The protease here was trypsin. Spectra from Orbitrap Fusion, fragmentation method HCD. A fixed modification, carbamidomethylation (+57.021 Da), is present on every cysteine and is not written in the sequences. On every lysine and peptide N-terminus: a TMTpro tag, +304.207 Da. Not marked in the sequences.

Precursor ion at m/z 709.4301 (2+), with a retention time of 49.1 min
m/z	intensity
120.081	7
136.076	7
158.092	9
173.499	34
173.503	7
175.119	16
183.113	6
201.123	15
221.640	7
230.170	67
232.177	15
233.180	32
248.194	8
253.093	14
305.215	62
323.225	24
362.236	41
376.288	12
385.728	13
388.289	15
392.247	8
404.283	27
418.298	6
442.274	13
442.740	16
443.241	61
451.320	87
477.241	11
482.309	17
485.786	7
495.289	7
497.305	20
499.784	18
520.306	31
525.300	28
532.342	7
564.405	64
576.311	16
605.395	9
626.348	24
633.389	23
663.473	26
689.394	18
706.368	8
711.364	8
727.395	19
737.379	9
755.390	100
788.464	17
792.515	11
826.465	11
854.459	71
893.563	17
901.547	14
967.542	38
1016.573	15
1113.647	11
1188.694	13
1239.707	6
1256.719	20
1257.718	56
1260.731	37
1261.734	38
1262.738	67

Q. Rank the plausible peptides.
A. {"GYTEVLK": "99%"}

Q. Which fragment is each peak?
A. [(451.320, "y1"), (564.405, "y2"), (663.473, "y3"), (792.515, "y4"), (893.563, "y5"), (362.236, "b1"), (525.300, "b2"), (626.348, "b3"), (755.390, "b4"), (854.459, "b5"), (967.542, "b6"), (520.306, "y6-NH3++"), (737.379, "b4-H2O"), (497.305, "a2"), (727.395, "a4"), (826.465, "a5"), (136.076, "immonium Y"), (305.215, "tag ion")]

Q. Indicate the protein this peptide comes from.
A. Protein phosphatase 1 regulatory subunit 12A (Ppp1r12a, Q10728), residues 210 to 216.

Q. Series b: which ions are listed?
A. b1, b2, b3, b4, b5 and b6.

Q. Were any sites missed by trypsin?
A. Zero.